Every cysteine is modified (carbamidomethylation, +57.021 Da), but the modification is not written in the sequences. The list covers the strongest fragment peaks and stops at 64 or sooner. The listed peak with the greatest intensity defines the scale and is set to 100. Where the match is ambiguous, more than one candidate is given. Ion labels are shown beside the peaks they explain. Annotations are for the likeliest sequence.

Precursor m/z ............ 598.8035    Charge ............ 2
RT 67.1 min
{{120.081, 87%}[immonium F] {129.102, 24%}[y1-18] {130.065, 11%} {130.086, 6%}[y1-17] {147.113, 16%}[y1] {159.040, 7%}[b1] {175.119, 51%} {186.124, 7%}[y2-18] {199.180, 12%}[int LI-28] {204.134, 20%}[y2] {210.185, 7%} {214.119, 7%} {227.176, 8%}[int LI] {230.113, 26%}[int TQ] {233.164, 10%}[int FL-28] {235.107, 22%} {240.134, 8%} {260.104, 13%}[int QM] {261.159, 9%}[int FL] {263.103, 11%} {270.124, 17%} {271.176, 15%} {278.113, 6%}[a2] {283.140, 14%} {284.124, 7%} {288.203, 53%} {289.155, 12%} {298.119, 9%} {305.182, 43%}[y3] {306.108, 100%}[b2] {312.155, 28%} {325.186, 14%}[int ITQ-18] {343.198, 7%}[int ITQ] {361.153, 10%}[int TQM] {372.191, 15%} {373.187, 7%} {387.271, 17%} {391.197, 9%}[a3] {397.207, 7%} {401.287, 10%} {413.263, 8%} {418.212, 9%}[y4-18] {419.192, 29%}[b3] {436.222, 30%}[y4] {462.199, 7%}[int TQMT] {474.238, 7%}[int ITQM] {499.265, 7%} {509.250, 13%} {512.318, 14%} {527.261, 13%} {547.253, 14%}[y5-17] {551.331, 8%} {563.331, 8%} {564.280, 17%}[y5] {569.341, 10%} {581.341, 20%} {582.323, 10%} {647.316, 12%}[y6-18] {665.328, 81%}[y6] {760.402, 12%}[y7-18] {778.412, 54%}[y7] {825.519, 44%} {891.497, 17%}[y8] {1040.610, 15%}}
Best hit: [+43.0058]-DFLITQMTGK, probability 0.99
Protein: Large ribosomal subunit protein mL44 (MRPL44, Q9H9J2)
Position in protein: 217-226
Taxon: Homo sapiens
Observed mass: 1195.592 Da
Order taken from the database: none

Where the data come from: The sample comes from Homo sapiens. Conditions of this sample: clinical group: histologically normal; time: adult; material: CD4+ T cells; extract: basic reversed-phase peptide fractionation; method: basic reversed-phase fractionation, LTQ Orbitrap Elite; fraction: 19. For digestion, trypsin was used. Peptides were fragmented with HCD.